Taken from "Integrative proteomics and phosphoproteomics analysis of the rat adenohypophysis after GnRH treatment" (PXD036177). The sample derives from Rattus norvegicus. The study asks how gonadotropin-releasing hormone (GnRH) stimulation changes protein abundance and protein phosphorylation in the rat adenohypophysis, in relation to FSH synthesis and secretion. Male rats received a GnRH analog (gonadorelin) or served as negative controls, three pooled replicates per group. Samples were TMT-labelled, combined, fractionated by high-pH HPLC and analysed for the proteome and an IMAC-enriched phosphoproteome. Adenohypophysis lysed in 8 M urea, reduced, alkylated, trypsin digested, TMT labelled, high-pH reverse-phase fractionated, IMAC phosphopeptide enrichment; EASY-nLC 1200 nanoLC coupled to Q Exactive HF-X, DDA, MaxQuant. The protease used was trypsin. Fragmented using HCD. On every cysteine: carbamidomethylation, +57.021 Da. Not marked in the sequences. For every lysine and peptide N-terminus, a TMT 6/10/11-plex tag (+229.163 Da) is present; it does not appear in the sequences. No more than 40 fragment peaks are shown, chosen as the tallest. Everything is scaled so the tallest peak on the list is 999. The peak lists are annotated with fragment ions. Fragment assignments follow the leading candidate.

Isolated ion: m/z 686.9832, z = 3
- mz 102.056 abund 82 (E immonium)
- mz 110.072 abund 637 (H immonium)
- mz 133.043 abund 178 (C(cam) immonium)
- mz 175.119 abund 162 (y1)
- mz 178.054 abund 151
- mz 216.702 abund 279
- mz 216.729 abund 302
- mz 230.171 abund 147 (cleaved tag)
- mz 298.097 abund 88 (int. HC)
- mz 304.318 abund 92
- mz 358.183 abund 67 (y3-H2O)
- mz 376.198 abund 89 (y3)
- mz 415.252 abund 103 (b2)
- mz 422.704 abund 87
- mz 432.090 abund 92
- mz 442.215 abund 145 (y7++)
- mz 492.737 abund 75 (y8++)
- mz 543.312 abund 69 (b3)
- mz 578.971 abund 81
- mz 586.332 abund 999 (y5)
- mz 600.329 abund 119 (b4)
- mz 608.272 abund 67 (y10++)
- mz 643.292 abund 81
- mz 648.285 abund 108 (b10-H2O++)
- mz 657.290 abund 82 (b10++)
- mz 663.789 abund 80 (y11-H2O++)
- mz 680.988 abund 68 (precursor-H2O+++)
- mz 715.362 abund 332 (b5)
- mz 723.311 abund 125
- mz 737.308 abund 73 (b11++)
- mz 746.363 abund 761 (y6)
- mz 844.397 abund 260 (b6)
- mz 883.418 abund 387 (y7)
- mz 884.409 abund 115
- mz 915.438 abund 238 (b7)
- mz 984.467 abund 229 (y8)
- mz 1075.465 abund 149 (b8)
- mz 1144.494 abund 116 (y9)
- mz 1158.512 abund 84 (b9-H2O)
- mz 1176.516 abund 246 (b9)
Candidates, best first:
- ANQGDEACTHCPINSR | confident, 99%
PTMs: only the fixed ones
Error: +3.3 ppm
Bond coverage: 12 of 15
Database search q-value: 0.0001
Observed mass: 2057.928 Da
Order not fixed by the main ion series: A1-N2, P12-I13, N14-S15